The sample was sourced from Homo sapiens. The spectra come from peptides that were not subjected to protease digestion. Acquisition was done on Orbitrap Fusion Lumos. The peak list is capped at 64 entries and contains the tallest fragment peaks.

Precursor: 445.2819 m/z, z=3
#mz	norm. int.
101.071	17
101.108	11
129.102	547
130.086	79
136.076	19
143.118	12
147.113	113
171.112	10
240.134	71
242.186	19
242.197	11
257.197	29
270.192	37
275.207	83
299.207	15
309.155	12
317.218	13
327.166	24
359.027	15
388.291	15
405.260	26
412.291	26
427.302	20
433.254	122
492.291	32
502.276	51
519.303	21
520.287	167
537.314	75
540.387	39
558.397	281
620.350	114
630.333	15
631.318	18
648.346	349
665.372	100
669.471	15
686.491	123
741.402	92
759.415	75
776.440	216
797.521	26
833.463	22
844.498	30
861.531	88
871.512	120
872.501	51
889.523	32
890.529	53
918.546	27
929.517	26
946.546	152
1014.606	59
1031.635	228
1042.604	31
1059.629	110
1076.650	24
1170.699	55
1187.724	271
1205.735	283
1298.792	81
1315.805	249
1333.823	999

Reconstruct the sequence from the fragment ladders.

With a charge of 3+, the precursor at m/z 445.2819 amounts to 1332.824 Da as a neutral molecule.

With water plus a proton (19.018) as the starting point, the y ladder from the C-terminus reads:
y1 147.113: +128.095 = K
y2 275.207: +128.094 = K
y3 388.291: +113.084 = L/I
y5 558.397: +170.106 = possibly A + V, or G + L/I
y6 686.491: +128.094 = K
Difference between MH+ and the last y ion: 647.34 = an unassigned stretch

The b ladder begins at 1.007 (a proton) and is read from the N-terminus:
b2 270.192: +269.185 = possibly L/I + R
b3 433.254: +163.062 = Y
b4 520.287: +87.033 = S
b5 648.346: +128.059 = Q
b6 776.440: +128.094 = K
b7 889.523: +113.083 = L/I
b8 946.546: +57.023 = G
b9 1059.629: +113.083 = L/I
b10 1187.724: +128.095 = K
Beyond the last b ion, up to the whole peptide (MH+, less water): 128.10 = K

Result: (269.185 Da)YSQKLGLKK, incomplete where a mass is shown. Mass does not tell L from I, so L stands for either.

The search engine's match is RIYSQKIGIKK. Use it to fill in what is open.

- RI: calculated 269.185, observed 269.185
Calculated mass 1332.824 Da; observed 1332.824 Da.

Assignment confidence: 0.99
Peak identities: 147.113 = y1, 275.207 = y2, 388.291 = y3, 558.397 = y5, 686.491 = y6, 270.192 = b2, 433.254 = b3, 520.287 = b4, 648.346 = b5, 776.440 = b6, 889.523 = b7, 946.546 = b8, 1059.629 = b9, 1187.724 = b10, 129.102 = y1-H2O, 130.086 = y1-NH3, 257.197 = y2-H2O, 427.302 = y4-H2O, 669.471 = y6-NH3, 797.521 = y7-NH3, 502.276 = b4-H2O, 630.333 = b5-H2O, 631.318 = b5-NH3, 759.415 = b6-NH3, 871.512 = b7-H2O, 872.501 = b7-NH3, 929.517 = b8-NH3, 1042.604 = b9-NH3, 1170.699 = b10-NH3, 242.197 = a2, 405.260 = a3, 492.291 = a4, 620.350 = a5, 861.531 = a7, 918.546 = a8, 1031.635 = a9, 1333.823 = precursor, 143.118 = int IG-CO, 171.112 = int IG, 242.186 = int KI, 299.207 = int KIG, 412.291 = int KIGI, 101.071 = imm Q, 101.108 = imm K, 136.076 = imm Y